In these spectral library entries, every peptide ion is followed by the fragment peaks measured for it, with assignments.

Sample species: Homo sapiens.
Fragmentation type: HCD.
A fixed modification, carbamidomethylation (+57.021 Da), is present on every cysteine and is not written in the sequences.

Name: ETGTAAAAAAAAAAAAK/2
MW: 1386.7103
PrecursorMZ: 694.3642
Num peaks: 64
101.07 146
110.07 207
115.09 134 int(AA-CO)
120.08 999
123.08 139
129.10 488 y1-H2O
130.07 175
130.09 155 y1-NH3
136.08 319
143.08 134 int(AA)
147.11 357 y1
175.12 378
197.13 170
199.18 284
201.12 176 y2-NH3
214.12 199 int(AAA)
215.14 393
218.15 230 y2
227.18 134
229.08 226
229.12 133
243.13 269
247.09 303
285.16 230 int(AAAA)
289.19 176 y3
300.12 592
318.13 774
356.19 269
360.23 210 y4
371.16 713 b4-H2O
389.17 781 b4
403.23 184
427.23 337
431.26 155 y5
442.19 701 b5-H2O
453.24 167
460.20 625 b5
498.27 314
502.30 405 y6
513.23 605 b6-H2O
531.24 286 b6
569.30 277
573.34 270 y7
584.27 290 b7-H2O
602.28 190 b7
640.34 199
644.37 422 y8
645.36 160
655.30 124 b8-H2O
715.41 500 y9
716.39 133
730.41 265
731.41 187
786.45 539 y10
787.44 196
829.44 124
843.48 180
844.49 234
857.48 537 y11
928.52 381 y12
999.56 274 y13
1000.55 134
1039.57 145
1085.60 187
Probability correct: 99%

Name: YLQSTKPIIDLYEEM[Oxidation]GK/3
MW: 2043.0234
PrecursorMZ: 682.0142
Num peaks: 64
110.07 36
110.07 35
119.05 35
120.08 28
129.10 414 y1-H2O
136.08 999 immonium Y
183.15 89 int(PI-CO)
201.12 137 int(ID-CO)
204.14 45 y2
211.14 30 int(PI)
221.09 32
225.04 54
225.12 49
229.12 43 int(ID)
230.15 50 int(TK)
237.12 34
239.09 34
242.15 90 int(LQ)
249.16 913 a2
265.12 37 int(YE-CO)
277.16 168 b2
287.17 53 y3-CH4SO
293.11 31 int(YE)
351.17 46 y3
361.73 32
392.19 30
398.20 40
405.21 30 b3
416.22 30
427.23 38
428.22 27
439.25 99 int(PIID)
462.20 41 y4-H2O
480.21 149 y4
522.30 44
527.25 46
545.26 125 y5-CH4SO
552.34 31 int(PIIDL)
567.35 31
609.25 237 y5
635.39 33
637.37 31
638.35 33
694.88 30
708.32 219 y6-CH4SO
726.37 33 y12^2+
772.32 220 y6
821.40 51 y7-CH4SO
822.42 34
843.94 42
875.94 52 y15-NH3^2+
885.40 51 y7
895.00 30
936.43 100 y8-CH4SO
1000.43 96 y8
1050.51 31
1113.52 39 y9
1159.65 108 b10
1226.63 31
1259.64 107 y11-CH4SO
1260.66 109
1323.65 101 y11
1324.66 121 y11 iso1
2049.06 32
Probability correct: 99%

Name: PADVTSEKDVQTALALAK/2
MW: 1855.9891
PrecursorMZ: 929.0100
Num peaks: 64
120.08 60
129.10 373 y1-H2O
130.09 156 y1-NH3
141.10 95 a2
147.12 261 y1
169.10 229 b2
187.11 104
200.14 89 y2-H2O
218.15 476 y2
284.13 999 b3
331.24 408 y3
355.20 399 a4
383.20 501 b4
402.28 417 y4
466.24 180 b5-H2O
484.24 228 b5
515.36 146 y5
553.27 113 b6-H2O
586.40 122 y6
627.31 124 b12-H2O^2+
657.84 102
662.84 267 b13-H2O^2+
671.84 420 b13^2+
682.32 126 b7-H2O
687.45 131 y7
687.89 83
700.33 206 b7
701.34 98
707.36 111
714.38 103
719.37 208 b14-H2O^2+
728.38 340 b14^2+
737.92 244 y14^2+
754.90 228 b15-H2O^2+
755.39 235 b15-NH3^2+
763.90 342 b15^2+
787.45 316 y15^2+
815.51 153 y8
828.42 164 b8
844.97 240 y16^2+
846.43 290
880.49 162 y17^2+
914.58 188 y9
917.48 183
920.01 332 p-H2O^2+
923.49 115
943.45 199 b9
965.04 103
1029.61 412 y10
1038.08 139
1042.52 138 b10
1064.55 137
1065.53 84
1087.60 97
1144.59 106
1157.70 326 y11
1170.58 130 b11
1286.76 143 y12
1339.69 124
1342.68 111
1373.79 377 y13
1455.75 106 b14
1474.84 286 y14
1526.79 119 b15
Probability correct: 99%